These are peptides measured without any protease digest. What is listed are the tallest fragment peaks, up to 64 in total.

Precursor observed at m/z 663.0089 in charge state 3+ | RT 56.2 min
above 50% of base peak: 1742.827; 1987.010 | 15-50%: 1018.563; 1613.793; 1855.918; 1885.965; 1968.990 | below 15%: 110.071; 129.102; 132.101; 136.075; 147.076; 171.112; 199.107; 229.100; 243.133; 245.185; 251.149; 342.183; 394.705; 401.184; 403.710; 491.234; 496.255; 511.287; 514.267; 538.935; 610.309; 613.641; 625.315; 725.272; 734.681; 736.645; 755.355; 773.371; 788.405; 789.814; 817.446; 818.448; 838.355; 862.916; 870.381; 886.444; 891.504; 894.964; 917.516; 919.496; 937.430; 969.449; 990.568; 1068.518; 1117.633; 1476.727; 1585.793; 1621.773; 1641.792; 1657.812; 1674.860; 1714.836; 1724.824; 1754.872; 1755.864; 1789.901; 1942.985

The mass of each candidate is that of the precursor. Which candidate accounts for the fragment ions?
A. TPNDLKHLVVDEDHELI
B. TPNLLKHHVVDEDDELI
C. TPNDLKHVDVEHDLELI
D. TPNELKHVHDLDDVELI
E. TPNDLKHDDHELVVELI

Option A. Matched fragment ions of the b and y series: 19 for A, 9 for B, 10 for C, 12 for D and 10 for E.

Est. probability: 99%
Fragment ions: 132.101 -> y(1) | 245.185 -> y(2) | 511.287 -> y(4) | 755.355 -> y(6) | 870.381 -> y(7) | 969.449 -> y(8) | 1068.518 -> y(9) | 1674.860 -> y(14) | 894.964 -> y(15)^2+ | 1885.965 -> y(16) | 199.107 -> b(2) | 403.710 -> b(7)^2+ | 919.496 -> b(8) | 1018.563 -> b(9) | 1117.633 -> b(10) | 1476.727 -> b(13) | 1613.793 -> b(14) | 1742.827 -> b(15) | 1855.918 -> b(16) | 886.444 -> y(15)-NH3^2+ | 788.405 -> b(7)-H2O | 394.705 -> b(7)-H2O^2+ | 1724.824 -> b(15)-H2O | 862.916 -> b(15)-H2O^2+ | 171.112 -> a(2) | 891.504 -> a(8) | 990.568 -> a(9) | 1585.793 -> a(14) | 1714.836 -> a(15) | 1987.010 -> precursor | 243.133 -> EL internal | 251.149 -> HL internal | 110.071 -> imm H